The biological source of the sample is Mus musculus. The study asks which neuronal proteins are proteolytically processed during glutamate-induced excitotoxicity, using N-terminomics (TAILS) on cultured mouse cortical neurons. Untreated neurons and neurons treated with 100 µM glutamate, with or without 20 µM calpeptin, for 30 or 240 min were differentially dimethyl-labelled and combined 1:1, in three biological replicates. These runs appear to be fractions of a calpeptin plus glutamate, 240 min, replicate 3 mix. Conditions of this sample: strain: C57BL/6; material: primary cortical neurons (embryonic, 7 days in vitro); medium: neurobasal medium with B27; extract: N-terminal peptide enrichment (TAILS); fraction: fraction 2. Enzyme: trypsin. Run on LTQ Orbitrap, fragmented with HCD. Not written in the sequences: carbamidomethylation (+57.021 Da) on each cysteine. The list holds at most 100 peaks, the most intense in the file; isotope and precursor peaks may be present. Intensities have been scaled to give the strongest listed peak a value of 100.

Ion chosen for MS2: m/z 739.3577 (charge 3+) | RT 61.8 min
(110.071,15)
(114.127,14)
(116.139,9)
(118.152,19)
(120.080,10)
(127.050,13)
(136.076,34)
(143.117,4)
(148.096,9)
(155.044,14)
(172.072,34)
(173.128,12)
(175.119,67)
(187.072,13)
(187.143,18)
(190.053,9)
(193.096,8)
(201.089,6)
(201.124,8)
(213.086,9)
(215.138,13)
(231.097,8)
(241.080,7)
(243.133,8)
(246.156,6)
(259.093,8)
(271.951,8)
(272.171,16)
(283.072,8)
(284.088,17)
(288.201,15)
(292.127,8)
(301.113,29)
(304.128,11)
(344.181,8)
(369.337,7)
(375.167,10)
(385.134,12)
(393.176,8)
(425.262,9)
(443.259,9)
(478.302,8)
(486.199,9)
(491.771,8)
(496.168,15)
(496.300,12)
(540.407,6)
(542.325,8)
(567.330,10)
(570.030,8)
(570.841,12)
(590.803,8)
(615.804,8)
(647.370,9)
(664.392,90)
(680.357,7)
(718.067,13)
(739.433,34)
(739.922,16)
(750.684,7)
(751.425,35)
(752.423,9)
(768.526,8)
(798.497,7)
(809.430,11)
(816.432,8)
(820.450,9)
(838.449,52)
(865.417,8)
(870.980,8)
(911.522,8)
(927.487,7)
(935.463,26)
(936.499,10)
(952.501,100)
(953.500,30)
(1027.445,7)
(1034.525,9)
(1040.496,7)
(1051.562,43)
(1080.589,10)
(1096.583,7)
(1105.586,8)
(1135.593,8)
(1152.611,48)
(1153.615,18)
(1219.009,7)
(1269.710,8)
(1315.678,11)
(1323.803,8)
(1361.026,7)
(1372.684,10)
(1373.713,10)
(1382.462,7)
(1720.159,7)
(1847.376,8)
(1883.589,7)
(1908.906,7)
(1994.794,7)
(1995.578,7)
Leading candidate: GNEETLEAGYTVNSSPAAHIR (confidence 99%)
PTMs: none
Mass error: +0.3 ppm
Share of listed intensity explained: 61%
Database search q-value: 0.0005
Order not shown by the fragments: G1-N2, E4-A8
Matched peaks: y1 = 175.119; y2 = 288.201; y3 = 425.262; y4 = 496.300; y5 = 567.330; y6 = 664.392; y7 = 751.425; y8 = 838.449; y9 = 952.501; y10 = 1051.562; y11 = 1152.611; y12 = 1315.678; y13 = 1372.684; b2 = 172.072; b3 = 301.113; y6-NH3 = 647.370; y8-H2O = 820.450; y9-NH3 = 935.463; y10-NH3 = 1034.525; y11-NH3 = 1135.593; b2-NH3 = 155.044; b3-NH3 = 284.088; int. TV-CO = 173.128; int. TL-CO = 187.143; int. EA = 201.089; int. TV = 201.124; int. ET-H2O = 213.086; int. TL = 215.138; int. ET = 231.097; int. EE-H2O = 241.080; int. LE = 243.133; int. EE = 259.093; int. AGY = 292.127; int. ETL = 344.181; int. AGYT = 393.176; immonium H = 110.071; immonium Y = 136.076; y7 iso1 = 752.423; y9 iso1 = 953.500; y11 iso1 = 1153.615